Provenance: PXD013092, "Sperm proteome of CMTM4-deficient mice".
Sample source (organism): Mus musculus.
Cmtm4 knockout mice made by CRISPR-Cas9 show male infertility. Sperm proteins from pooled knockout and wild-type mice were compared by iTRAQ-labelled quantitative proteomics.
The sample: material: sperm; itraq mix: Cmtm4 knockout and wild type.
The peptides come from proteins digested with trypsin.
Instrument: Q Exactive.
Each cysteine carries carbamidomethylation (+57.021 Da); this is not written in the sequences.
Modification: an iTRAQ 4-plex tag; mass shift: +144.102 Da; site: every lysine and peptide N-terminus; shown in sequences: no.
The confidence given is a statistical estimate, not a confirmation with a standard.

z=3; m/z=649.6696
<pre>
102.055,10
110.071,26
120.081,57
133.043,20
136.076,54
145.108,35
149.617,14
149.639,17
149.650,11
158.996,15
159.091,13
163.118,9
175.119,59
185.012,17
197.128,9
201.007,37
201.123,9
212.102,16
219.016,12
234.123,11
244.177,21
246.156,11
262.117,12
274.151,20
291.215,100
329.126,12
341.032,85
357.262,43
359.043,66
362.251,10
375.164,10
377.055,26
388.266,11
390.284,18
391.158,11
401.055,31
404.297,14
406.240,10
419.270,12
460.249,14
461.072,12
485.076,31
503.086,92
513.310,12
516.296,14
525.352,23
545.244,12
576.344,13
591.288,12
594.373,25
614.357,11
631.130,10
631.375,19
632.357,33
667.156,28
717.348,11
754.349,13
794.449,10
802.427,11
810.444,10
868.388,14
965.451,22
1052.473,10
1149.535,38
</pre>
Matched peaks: 175.119 [y_1 +R] | 460.249 [y_4 +VAD] | 591.288 [y_5 +M] | 754.349 [y_6 +Y] | 868.388 [y_7 +N] | 965.451 [y_8 +P] | 1052.473 [y_9 +S] | 1149.535 [y_10 +P] | 244.177 [b_1 +V] | 357.262 [b_2 +I] | 525.352 [b_4 +PA] | 329.126 [internal-PAC] | 375.164 [internal-PNY] | 133.043 [imm(C(cam))] | 136.076 [imm(Y)] | 145.108 [whole tag]
Rank 1: VIPACLPSPNYMVADR
Assignment confidence: near certain
Alternative assignments: n/a
Mods: only the fixed ones
Intensity explained: 27%
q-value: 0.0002
From protein: Plasminogen (Plg, P20918)
Position in protein: 683-698
Measured neutral mass: 1945.987 Da